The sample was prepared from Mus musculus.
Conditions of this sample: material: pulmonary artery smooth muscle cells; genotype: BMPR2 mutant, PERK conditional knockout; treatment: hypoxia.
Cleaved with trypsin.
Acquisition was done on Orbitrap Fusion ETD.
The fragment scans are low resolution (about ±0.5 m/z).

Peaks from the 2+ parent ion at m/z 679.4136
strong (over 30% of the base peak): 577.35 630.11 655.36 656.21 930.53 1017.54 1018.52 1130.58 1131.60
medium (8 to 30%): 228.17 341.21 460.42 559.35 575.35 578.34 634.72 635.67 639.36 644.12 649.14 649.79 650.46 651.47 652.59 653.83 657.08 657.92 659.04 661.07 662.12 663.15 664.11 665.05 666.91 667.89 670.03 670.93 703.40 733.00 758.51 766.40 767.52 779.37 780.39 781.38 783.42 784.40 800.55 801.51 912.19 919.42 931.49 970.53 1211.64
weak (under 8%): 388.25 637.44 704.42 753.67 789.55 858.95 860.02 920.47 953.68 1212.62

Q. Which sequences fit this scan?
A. VKISFQPAVAGIK - high

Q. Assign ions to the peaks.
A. b2+ = 228.17, b3+ = 341.21, y4+ = 388.25, b5+ = 575.35, y12++ = 630.11, y7-H2O+ = 637.44, y7+ = 655.36, b6+ = 703.40, b6+ 13C = 704.42, y8-NH3+ = 766.40, y8+ = 783.42, y8+ 13C = 784.40, b7+ = 800.55, y9+ = 930.53, y9+ 13C = 931.49, b9-NH3+ = 953.68, b9+ = 970.53, y10+ = 1017.54, y10+ 13C = 1018.52, y11+ = 1130.58, y11+ 13C = 1131.60, b12+ = 1211.64, b12+ 13C = 1212.62

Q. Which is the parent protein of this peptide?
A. Integral membrane protein 2C (Itm2c, Q91VK4), residues 2 to 14.

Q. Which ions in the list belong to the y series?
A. y4, y7, y8, y9, y10, y11 and y12.

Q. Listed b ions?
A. b2, b3, b5, b6, b7, b9 and b12.

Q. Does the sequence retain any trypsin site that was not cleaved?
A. 1 missed: after K2.